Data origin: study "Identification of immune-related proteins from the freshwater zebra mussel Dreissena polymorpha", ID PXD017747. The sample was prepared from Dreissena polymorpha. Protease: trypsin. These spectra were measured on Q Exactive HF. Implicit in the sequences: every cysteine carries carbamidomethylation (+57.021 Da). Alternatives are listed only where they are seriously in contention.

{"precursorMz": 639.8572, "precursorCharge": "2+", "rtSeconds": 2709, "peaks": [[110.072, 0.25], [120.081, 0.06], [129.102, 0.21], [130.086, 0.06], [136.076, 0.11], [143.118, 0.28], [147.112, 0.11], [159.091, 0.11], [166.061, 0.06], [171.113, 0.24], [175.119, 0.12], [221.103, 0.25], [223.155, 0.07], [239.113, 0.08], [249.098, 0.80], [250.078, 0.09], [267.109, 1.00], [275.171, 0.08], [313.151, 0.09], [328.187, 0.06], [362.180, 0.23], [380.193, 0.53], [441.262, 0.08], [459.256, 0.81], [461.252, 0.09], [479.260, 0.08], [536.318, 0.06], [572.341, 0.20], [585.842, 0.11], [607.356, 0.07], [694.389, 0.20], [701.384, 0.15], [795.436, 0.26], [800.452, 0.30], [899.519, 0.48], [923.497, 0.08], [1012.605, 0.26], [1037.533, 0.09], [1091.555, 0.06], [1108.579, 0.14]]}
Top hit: VVYPIESSTKR, possible, 60%; alternatively NLKYTSSQPIK, unlikely, 10%
Different peptides fit this precursor.
Observed mass: 1277.700 Da
Fragment matches for the first candidate:
175.119,y1
459.256,b4
572.341,b5
701.384,b6
136.076,imm Y